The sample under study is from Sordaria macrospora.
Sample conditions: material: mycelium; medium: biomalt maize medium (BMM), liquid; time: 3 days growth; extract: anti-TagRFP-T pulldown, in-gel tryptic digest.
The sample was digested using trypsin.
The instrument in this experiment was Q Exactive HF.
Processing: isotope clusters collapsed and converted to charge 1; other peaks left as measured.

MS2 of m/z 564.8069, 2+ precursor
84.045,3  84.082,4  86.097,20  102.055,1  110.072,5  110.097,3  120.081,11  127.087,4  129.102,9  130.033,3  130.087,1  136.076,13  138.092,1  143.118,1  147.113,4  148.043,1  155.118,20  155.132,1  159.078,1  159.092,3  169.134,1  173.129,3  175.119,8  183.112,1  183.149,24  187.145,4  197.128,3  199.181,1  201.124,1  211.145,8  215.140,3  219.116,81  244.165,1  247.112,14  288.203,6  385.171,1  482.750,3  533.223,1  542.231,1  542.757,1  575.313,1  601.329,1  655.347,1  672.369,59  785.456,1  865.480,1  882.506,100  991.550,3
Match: M(ox)VPIPSAELR 99%
Modified residues: oxidation on M1 | Chemical formula: C49H85N13O15S | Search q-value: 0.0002 | Protein: Guanine nucleotide-exchange factor SEC12 (SMACR_06448, A0A8S8ZIM4) | Order not fixed by the main ion series: M1-V2, S6-E8
Labelled peaks:
882.506 y8
219.116 a2
672.369 y6
183.149 int. PI-CO
86.097 imm L/I
247.112 b2
175.119 y1
211.145 int. PI
288.203 y2
84.045 imm E-H2O
197.128 int. VP
169.134 int. VP-CO
102.055 imm E
655.347 y6-NH3
865.480 y8-NH3
575.313 y5
785.456 y7
159.078 int. SA
385.171 int. PSAE
183.112 b2-CH4SO